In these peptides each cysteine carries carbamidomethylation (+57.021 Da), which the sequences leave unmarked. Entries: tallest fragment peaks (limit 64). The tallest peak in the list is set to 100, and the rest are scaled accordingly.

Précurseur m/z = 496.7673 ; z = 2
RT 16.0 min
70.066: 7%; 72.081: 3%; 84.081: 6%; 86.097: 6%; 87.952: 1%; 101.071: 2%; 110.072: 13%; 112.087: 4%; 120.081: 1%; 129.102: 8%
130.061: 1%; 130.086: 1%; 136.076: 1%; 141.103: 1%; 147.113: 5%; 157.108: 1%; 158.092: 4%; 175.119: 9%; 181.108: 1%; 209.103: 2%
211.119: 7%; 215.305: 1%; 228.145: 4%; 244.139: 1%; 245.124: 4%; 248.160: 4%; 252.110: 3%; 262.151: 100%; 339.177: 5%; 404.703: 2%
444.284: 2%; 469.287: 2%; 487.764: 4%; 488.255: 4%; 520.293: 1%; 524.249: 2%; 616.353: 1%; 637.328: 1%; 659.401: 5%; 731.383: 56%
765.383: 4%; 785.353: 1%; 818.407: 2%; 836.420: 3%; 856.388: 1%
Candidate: ARQIFDSR
Match probability: 0.99
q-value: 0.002
Neutral mass: 991.520 Da
Order not shown by the fragments: A1-R2
Peak identities:
m/z 262.151: y2
m/z 731.383: b6
m/z 175.119: y1
m/z 211.119: b2-NH3
m/z 86.097: Imm-L/I
m/z 339.177: b3-NH3
m/z 488.255: prec-NH3^2
m/z 245.124: y2-NH3
m/z 765.383: y6
m/z 158.092: y1-NH3
m/z 228.145: b2
m/z 487.764: prec-H2O^2
m/z 112.087: Imm-R-NH3
m/z 524.249: y4
m/z 469.287: b4
m/z 818.407: b7
m/z 101.071: Imm-Q
m/z 157.108: y1-H2O
m/z 616.353: b5
m/z 637.328: y5
m/z 120.081: Imm-F
m/z 244.139: y2-H2O

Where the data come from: Digestion of the proteins employed trypsin. MS used: Q Exactive HF.